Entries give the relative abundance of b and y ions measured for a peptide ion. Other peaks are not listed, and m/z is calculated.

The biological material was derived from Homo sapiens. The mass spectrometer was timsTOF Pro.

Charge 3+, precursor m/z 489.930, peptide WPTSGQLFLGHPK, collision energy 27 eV
{381.22, 72}[y3] {438.25, 38}[y4] {472.22, 51}[b4]
{529.24, 29}[b5] {551.33, 71}[y5] {641.35, 84}[y12(2+)]
{657.30, 100}[b6] {698.40, 84}[y6] {770.38, 70}[b7]
{811.48, 49}[y7] {996.56, 32}[y9] {1083.59, 38}[y10]
{1184.64, 59}[y11]

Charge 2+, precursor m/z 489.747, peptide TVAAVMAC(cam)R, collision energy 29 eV
{272.16, 100}[b3] {537.23, 60}[y4] {636.30, 51}[y5]
{707.33, 85}[y6] {778.37, 76}[y7] {877.44, 63}[y8]

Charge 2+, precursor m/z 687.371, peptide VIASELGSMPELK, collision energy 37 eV
{371.23, 56}[b4] {389.24, 29}[y3] {486.29, 40}[y4]
{500.27, 35}[b5] {613.36, 30}[b6] {617.33, 27}[y5]
{704.36, 22}[y6] {761.39, 81}[y7] {874.47, 21}[y8]
{1003.51, 38}[y9] {1090.54, 100}[y10] {1161.58, 18}[y11]
{1274.67, 26}[y12]

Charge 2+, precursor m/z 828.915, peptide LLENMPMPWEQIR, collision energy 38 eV
{416.26, 30}[y3] {470.26, 33}[b4] {545.30, 72}[y4]
{601.30, 59}[b5] {828.44, 100}[y6] {829.39, 34}[b7]
{959.48, 78}[y7] {1056.53, 85}[y8] {1112.53, 32}[b9]
{1187.57, 55}[y9] {1301.61, 63}[y10] {1369.63, 28}[b11]

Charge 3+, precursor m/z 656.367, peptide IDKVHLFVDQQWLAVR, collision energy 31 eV
{297.17, 94}[b5(2+)] {345.22, 60}[y3] {427.25, 100}[b7(2+)]
{456.28, 61}[b4] {458.31, 60}[y4] {534.30, 97}[b9(2+)]
{593.34, 70}[b5] {598.33, 21}[b10(2+)] {644.39, 78}[y5]
{706.42, 75}[b6] {755.40, 45}[b12(2+)] {756.41, 80}[y12(2+)]
{772.45, 88}[y6] {805.94, 55}[y13(2+)] {853.49, 79}[b7]
{869.99, 37}[y14(2+)] {900.51, 34}[y7] {927.50, 69}[y15(2+)]
{952.56, 45}[b8] {1015.53, 48}[y8] {1067.59, 64}[b9]
{1114.60, 41}[y9] {1323.71, 16}[b11]

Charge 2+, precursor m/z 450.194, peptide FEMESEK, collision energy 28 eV
{276.16, 3}[y2] {277.12, 1}[b2] {363.19, 31}[y3]
{408.16, 1}[b3] {492.23, 22}[y4] {537.20, 2}[b4]
{623.27, 100}[y5] {624.23, 2}[b5] {752.31, 81}[y6]
{753.28, 7}[b6]

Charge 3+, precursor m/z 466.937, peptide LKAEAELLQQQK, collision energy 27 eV
{242.19, 92}[b2] {275.17, 45}[y2] {313.22, 38}[b3]
{403.23, 44}[y3] {442.27, 38}[b4] {513.30, 52}[b5]
{531.29, 80}[y4] {642.35, 61}[b6] {643.36, 37}[y11(2+)]
{644.37, 100}[y5] {755.43, 61}[b7] {757.46, 57}[y6]
{957.54, 45}[y8]

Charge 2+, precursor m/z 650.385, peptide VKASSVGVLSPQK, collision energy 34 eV
{228.17, 22}[b2] {299.21, 25}[b3] {372.22, 16}[y3]
{386.24, 2}[b4] {459.26, 76}[y4] {473.27, 22}[b5]
{572.34, 39}[y5] {629.36, 20}[b7] {728.43, 100}[y7]
{841.51, 40}[b9]

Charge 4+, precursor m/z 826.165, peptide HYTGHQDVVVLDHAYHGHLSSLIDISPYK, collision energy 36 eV
{310.18, 56}[y2] {407.23, 72}[y3] {420.18, 100}[b7(2+)]
{469.71, 69}[b8(2+)] {494.26, 51}[y4] {519.24, 83}[b9(2+)]
{568.78, 69}[b10(2+)] {596.26, 41}[b5] {607.34, 46}[y5]
{686.88, 48}[y12(2+)] {715.39, 66}[y13(2+)] {722.37, 30}[y6]
{835.46, 35}[y7] {839.34, 36}[b7] {936.94, 57}[b16(2+)]
{965.45, 52}[b17(2+)] {969.50, 41}[y17(2+)] {1027.01, 60}[y18(2+)]
{1035.57, 35}[y9] {1037.48, 6}[b9] {1122.60, 63}[y10]
{1133.09, 47}[y20(2+)] {1136.55, 56}[b10] {1182.62, 28}[y21(2+)]
{1235.69, 19}[y11]

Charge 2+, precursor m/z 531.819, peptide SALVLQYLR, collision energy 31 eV
{272.16, 28}[b3] {371.23, 39}[b4] {451.27, 39}[y3]
{579.32, 63}[y4] {692.41, 100}[y5] {791.48, 52}[y6]
{904.56, 68}[y7] {975.60, 39}[y8]

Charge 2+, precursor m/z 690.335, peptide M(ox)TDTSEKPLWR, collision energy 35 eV
{465.16, 66}[b4] {571.34, 96}[y4] {699.43, 84}[y5]
{828.47, 47}[y6] {915.50, 100}[y7] {1016.55, 38}[y8]
{1131.58, 59}[y9]

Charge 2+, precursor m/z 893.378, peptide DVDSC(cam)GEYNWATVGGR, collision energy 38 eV
{215.10, 91}[b2] {289.16, 100}[y3] {388.23, 81}[y4]
{489.28, 64}[y5] {560.32, 88}[y6] {634.21, 74}[b6]
{746.39, 63}[y7] {763.26, 86}[b7] {860.44, 100}[y8]
{926.32, 54}[b8] {1023.50, 29}[y9] {1040.36, 60}[b9]
{1152.54, 42}[y10] {1209.56, 26}[y11] {1226.44, 31}[b10]
{1369.60, 47}[y12] {1456.63, 57}[y13]

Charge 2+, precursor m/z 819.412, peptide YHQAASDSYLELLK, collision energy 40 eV
{301.13, 35}[b2] {429.19, 44}[b3] {500.23, 33}[b4]
{773.32, 31}[b7] {1067.56, 100}[y9] {1138.60, 46}[y10]
{1209.64, 13}[y11] {1337.69, 19}[y12]

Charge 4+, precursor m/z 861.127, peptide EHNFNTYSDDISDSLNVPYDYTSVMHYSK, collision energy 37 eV
{372.16, 26}[b6(2+)] {381.15, 24}[b3] {397.21, 16}[y3]
{497.21, 25}[b8(2+)] {528.22, 44}[b4] {534.27, 21}[y4]
{554.72, 35}[b9(2+)] {612.23, 61}[b10(2+)] {615.78, 28}[y10(2+)]
{642.26, 42}[b5] {665.31, 40}[y5] {668.78, 34}[b11(2+)]
{697.31, 14}[y11(2+)] {712.29, 31}[b12(2+)] {743.31, 54}[b6]
{745.83, 100}[y12(2+)] {764.38, 11}[y6] {769.81, 26}[b13(2+)]
{795.37, 22}[y13(2+)] {813.32, 16}[b14(2+)] {851.41, 33}[y7]
{852.39, 32}[y14(2+)] {869.86, 33}[b15(2+)] {906.37, 37}[b7]
{908.93, 21}[y15(2+)] {926.88, 30}[b16(2+)] {952.45, 16}[y16(2+)]
{952.46, 18}[y8] {976.42, 15}[b17(2+)] {993.41, 16}[b8]
{1009.96, 32}[y17(2+)] {1053.48, 42}[y18(2+)] {1108.43, 29}[b9]
{1110.02, 17}[y19(2+)] {1115.52, 5}[y9] {1167.53, 26}[y20(2+)]
{1223.46, 50}[b10] {1225.05, 16}[y21(2+)] {1230.55, 16}[y10]
{1268.56, 15}[y22(2+)] {1336.54, 19}[b11] {1393.61, 12}[y11]
{1423.58, 5}[b12] {1490.66, 30}[y12] {1538.60, 5}[b13]
{1703.77, 6}[y14]